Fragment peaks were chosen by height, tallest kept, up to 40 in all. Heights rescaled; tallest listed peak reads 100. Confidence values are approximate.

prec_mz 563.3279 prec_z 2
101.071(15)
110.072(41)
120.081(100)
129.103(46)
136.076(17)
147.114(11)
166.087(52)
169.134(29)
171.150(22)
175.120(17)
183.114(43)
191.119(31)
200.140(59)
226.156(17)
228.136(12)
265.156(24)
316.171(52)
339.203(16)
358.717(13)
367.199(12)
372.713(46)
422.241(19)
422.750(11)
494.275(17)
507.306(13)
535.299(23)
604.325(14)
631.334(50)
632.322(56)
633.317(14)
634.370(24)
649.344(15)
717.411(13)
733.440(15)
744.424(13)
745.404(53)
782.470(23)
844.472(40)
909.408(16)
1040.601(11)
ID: QVGVQHIVVF (uncertain, 55%)
Fragment annotation:
- 101.071: a1+
- 110.072: Imm-H
- 120.081: Imm-F
- 166.087: y1+
- 200.140: a2+
- 228.136: b2+
- 265.156: y2+
- 316.171: b6-H2O++
- 367.199: b4-NH3+
- 372.713: b7-H2O++
- 422.241: b8-H2O++
- 494.275: b5-H2O+
- 631.334: b6-H2O+
- 632.322: b6-NH3+
- 649.344: b6+
- 744.424: b7-H2O+
- 745.404: b7-NH3+
- 844.472: b8-NH3+

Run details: The sample was prepared from Saccharomyces cerevisiae. Enzymatic digestion was performed using trypsin. Method used for fragmentation: HCD.